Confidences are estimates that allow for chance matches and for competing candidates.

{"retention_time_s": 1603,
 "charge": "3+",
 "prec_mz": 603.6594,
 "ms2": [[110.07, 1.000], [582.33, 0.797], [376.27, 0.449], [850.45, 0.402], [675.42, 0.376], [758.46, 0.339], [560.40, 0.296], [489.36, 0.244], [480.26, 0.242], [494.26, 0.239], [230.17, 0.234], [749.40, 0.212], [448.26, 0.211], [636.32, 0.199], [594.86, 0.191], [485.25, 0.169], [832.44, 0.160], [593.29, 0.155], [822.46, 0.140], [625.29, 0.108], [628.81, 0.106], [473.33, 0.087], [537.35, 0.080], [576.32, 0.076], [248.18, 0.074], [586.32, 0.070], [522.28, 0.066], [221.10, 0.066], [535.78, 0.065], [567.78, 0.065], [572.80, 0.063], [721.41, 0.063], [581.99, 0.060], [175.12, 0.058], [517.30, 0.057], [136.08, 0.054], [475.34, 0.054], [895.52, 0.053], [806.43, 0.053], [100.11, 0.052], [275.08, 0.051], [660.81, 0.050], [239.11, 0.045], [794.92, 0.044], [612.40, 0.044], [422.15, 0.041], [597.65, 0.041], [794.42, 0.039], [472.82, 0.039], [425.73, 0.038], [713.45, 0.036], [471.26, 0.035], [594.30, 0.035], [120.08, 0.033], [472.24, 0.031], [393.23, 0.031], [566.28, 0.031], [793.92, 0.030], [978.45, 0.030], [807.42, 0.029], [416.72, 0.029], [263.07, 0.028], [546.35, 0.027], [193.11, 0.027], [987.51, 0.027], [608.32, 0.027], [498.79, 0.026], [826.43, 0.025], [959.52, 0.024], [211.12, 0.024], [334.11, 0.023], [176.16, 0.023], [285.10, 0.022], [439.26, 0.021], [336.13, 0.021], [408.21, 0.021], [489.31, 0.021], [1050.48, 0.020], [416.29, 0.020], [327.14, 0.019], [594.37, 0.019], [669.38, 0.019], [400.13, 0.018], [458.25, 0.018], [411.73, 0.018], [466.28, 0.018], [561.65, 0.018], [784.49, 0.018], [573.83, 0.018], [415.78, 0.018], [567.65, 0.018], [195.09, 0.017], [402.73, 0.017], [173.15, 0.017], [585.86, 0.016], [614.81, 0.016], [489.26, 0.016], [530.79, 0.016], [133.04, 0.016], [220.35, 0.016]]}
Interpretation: [TMT6plex]-YENLTHM[Oxidation]DALK[TMT6plex]
Certainty: 0.99
Mass error: +1.1 ppm | Share of listed intensity explained: 73% | Backbone bonds with an ion: 10 of 10 | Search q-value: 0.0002 | Taxon: Oceanidesulfovibrio marinus | Measured neutral mass: 1807.956 Da | Residues the ladder does not order: none
What each peak is:
110.07	imm. H
582.33	precursor-CH4SO+++
376.27	y1
850.45	b5
675.42	y4
758.46	y5-CH4SO
560.40	y3
489.36	y2
480.26	y6++
494.26	b6++
230.17	intact tag
749.40	b4
448.26	y6-CH4SO++
636.32	b3
485.25	b6-H2O++
832.44	b5-H2O
822.46	y5
625.29	b8++
522.28	b2
221.10	internal TH-H2O
567.78	b7++
721.41	a4
136.08	imm. Y
895.52	y6-CH4SO
660.81	b9++
239.11	internal TH
597.65	precursor-H2O+++
471.26	y6-H2O++
393.23	b1
263.07	internal M[Oxidation]D
987.51	b6
608.32	a3
498.79	y7-CH4SO++
959.52	y6
211.12	internal TH-CO
334.11	internal M[Oxidation]DA
285.10	internal HM[Oxidation]
400.13	internal HM[Oxidation]D
411.73	y5++
402.73	y5-H2O++
530.79	y7++

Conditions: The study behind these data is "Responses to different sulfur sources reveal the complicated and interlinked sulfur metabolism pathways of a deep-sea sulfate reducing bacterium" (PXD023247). Organism(s): Oceanidesulfovibrio marinus. Conditions of this sample: run type: fraction series; strain: CS1; material: cells. Proteins were subjected to digestion with trypsin. The mass spectrometer used was Q Exactive Plus, with HCD as the fragmentation method.